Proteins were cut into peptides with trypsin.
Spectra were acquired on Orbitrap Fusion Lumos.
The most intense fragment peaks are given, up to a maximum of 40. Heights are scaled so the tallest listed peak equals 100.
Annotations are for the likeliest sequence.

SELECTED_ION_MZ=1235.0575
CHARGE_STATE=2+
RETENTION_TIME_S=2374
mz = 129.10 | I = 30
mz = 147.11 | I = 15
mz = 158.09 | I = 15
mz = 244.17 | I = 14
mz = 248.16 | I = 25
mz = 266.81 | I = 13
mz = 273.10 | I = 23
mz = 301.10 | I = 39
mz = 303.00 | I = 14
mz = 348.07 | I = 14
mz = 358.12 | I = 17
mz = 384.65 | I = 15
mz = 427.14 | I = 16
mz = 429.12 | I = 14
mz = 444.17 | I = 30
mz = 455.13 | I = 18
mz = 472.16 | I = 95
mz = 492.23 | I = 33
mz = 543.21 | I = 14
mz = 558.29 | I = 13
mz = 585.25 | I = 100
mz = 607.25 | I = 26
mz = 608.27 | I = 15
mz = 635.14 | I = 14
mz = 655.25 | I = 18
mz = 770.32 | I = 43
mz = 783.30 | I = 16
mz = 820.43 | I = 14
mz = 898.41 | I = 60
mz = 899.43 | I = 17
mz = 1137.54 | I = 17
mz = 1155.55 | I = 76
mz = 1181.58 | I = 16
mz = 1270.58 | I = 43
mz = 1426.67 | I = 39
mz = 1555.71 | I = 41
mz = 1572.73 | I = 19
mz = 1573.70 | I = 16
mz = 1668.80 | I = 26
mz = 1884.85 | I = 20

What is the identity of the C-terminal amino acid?
Lysine (K)

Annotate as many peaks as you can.
y1 = 147.11, y2 = 248.16, y4 = 492.23, y5 = 607.25, y6 = 770.32, y7 = 898.41, y10 = 1155.55, y11 = 1270.58, y13 = 1426.67, y14 = 1555.71, y15 = 1668.80, y16++ = 899.43, b2 = 301.10, b3 = 358.12, b4 = 472.16, b5 = 585.25, y1-H2O = 129.10, y10-H2O = 1137.54, b4-NH3 = 455.13, b6-NH3 = 655.25, a2 = 273.10, a4 = 444.17

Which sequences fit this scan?
(+26.02)-NC(+57.02)GNLSEIEGVDGTVKYDDETK [0.90]

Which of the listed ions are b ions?
b2, b3, b4 and b5.

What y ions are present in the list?
y1, y2, y4, y5, y6, y7, y10, y11, y13, y14, y15 and y16.

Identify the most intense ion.
The signal at m/z 585.25 corresponds to b5, namely the first 5 residues (NCGNL), charge 1+.